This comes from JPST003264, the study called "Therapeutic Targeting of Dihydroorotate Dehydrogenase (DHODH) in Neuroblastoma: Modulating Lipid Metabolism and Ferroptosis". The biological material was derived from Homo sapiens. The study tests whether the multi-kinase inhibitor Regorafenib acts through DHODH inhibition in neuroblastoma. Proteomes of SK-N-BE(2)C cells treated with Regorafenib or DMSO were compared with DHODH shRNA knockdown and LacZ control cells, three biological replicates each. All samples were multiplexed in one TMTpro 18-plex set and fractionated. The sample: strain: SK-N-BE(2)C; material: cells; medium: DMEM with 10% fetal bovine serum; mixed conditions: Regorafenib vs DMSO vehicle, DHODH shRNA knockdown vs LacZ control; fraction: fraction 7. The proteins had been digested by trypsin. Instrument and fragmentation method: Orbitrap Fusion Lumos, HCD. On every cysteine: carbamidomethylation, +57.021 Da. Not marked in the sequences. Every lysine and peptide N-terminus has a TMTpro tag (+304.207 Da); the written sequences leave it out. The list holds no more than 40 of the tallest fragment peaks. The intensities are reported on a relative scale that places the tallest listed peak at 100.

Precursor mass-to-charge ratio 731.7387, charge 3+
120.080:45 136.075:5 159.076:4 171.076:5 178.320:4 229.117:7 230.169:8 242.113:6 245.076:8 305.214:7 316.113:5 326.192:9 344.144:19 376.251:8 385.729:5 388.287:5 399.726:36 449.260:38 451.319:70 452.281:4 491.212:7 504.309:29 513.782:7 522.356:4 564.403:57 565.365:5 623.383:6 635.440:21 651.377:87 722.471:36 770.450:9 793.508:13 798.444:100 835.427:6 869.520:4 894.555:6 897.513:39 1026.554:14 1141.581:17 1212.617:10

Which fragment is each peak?
451.319 y1+ +K
564.403 y2+ +L
635.440 y3+ +A
722.471 y4+ +S
793.508 y5+ +A
894.555 y6+ +T
376.251 b1+ +A
504.309 b2+ +Q
651.377 b3+ +F
798.444 b4+ +F
897.513 b5+ +V
1026.554 b6+ +E
1141.581 b7+ +D
1212.617 b8+ +A
623.383 a3+
770.450 a4+
869.520 a5+
159.076 int. AS
229.117 int. VE
245.076 int. ED
316.113 int. EDA
344.144 int. VED
491.212 int. FVED
120.080 imm. F
305.214 tag ion

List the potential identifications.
{"AQFFVEDASTASALK": "99%"}

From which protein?
Nuclear RNA export factor 1 (NXF1, Q9UBU9), residues 159 to 173.

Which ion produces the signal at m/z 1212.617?
The peak at m/z 1212.617 is b8+: the first 8 residues (AQFFVEDA), charge 1+.